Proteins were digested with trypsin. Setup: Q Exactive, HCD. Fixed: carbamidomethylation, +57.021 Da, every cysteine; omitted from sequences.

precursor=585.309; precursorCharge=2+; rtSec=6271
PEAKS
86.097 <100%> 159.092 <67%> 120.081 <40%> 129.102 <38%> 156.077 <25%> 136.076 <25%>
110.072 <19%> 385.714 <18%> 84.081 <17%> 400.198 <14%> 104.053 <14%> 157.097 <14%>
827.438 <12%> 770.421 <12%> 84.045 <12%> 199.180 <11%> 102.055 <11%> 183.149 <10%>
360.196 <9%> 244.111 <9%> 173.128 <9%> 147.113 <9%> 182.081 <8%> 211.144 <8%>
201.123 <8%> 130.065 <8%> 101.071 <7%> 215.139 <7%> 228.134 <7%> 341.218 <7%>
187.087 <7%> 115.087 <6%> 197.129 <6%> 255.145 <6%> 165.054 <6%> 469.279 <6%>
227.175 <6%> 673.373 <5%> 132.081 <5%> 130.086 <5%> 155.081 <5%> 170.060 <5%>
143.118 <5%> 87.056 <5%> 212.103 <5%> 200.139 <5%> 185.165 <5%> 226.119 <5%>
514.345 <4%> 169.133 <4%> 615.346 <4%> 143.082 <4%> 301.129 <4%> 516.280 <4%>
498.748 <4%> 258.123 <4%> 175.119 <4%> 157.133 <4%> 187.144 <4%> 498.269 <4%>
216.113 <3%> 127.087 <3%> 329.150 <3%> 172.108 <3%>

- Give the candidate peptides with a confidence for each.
  VGWGPGFTLVH (confident)

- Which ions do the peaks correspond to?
  156.077: y1 +H
255.145: y2 +V
469.279: y4 +TL
673.373: y6 +GF
770.421: y7 +P
385.714: y7 2+
827.438: y8 +G
157.097: b2 +VG
400.198: b4 +WG
129.102: a2
127.087: int. GP-CO
155.081: int. GP
187.144: int. TL-CO
197.129: int. TL-H2O
212.103: int. GPG
215.139: int. TL
216.113: int. GW-CO
244.111: int. GW
301.129: int. GWG
516.280: int. PGFTL
615.346: int. PGFTLV
86.097: imm L/I
110.072: imm H
120.081: imm F
159.092: imm W

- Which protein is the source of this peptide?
  Nuclear pore complex protein Nup98-Nup96 (NEMVEDRAFT_v1g103213, A7S3D3), residues 407 to 417.

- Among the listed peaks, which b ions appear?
  b2 and b4.

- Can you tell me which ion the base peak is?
  The m/z 86.097 peak is imm L/I, meaning the immonium ion of leucine or isoleucine.

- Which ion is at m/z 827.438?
  The ion at m/z 827.438 is y8, corresponding to the last 8 residues (GPGFTLVH), charge 1+.